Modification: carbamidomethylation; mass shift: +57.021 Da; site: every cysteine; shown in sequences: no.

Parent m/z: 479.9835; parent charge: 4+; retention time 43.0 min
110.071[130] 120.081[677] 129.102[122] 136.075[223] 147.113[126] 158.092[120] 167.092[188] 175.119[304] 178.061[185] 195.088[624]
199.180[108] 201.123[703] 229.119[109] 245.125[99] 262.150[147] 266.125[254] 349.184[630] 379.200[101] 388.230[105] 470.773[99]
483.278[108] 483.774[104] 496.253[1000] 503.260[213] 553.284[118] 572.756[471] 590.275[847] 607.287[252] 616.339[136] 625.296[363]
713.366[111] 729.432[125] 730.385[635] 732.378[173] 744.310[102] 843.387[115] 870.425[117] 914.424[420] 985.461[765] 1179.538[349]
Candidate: GHAAVLRDEDDLEFSSR, 0.99
Mods: none | Molecular formula: C80H125N25O30 | Theoretical neutral mass: 1915.9024 Da | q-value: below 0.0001 | From protein: Nucleolar complex-associated protein 3 N-terminal domain-containing protein (TGME49_218070, A0A125YPZ6) | Position in protein: 838-854 | Taxon: Toxoplasma gondii | Precursor neutral mass: 1915.905 Da
Fragment annotation: Imm-H (110.07), Imm-F (120.08), y1-NH3+ (158.09), a2+ (167.09), y1+ (175.12), b2+ (195.09), int(DL-CO) (201.12), int(DL) (229.12), y2-NH3+ (245.13), y2+ (262.15), b3+ (266.13), y3+ (349.18), y4+ (496.25), b11++ (590.28), y5-H2O+ (607.29), y5+ (625.30), b11+ (1179.54)

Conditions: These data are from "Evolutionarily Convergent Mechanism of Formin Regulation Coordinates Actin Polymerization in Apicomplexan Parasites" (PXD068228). Origin (species): Toxoplasma gondii ME49. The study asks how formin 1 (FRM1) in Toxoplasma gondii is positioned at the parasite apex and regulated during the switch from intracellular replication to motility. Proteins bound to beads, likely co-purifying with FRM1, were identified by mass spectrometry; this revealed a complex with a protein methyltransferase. enzyme=trypsin. Instrument for these spectra: Orbitrap Eclipse.